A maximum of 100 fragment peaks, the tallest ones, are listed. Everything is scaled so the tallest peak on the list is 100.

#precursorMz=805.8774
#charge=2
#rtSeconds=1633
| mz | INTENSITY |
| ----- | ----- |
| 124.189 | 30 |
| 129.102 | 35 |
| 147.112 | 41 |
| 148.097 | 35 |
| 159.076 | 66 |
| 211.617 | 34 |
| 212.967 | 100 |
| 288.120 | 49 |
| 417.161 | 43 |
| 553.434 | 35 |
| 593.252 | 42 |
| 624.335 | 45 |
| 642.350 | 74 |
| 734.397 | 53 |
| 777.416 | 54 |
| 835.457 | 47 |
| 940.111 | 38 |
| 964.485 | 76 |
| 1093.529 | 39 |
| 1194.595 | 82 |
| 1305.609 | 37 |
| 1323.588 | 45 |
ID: TGEETEETSSSNLVK
Certainty: 90%
Modified residues: none; Elemental formula: C64H107N17O31; Backbone bonds with an ion: 8 of 14; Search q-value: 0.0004; Protein: Craniofacial development protein 2 (CFDP2, O02751); Residues whose order the peaks leave open: T1-G2, S9-V14
Annotation: 147.112 (y1); 734.397 (y7); 835.457 (y8); 964.485 (y9); 1093.529 (y10); 1194.595 (y11); 159.076 (b2); 288.120 (b3); 417.161 (b4); 129.102 (y1-H2O); 1305.609 (y12-H2O)

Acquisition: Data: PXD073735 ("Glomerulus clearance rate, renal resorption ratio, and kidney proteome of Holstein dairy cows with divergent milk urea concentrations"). Sample organism: Bos taurus. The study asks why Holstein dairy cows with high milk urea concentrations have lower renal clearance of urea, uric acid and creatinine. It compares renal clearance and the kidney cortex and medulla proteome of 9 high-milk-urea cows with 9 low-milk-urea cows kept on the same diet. The sample: strain: German Holstein; material: kidney cortex and medulla; medium: total mixed ration, 15% crude protein. The proteins were cleaved with trypsin. The experiment used Q Exactive HF as its mass spectrometer.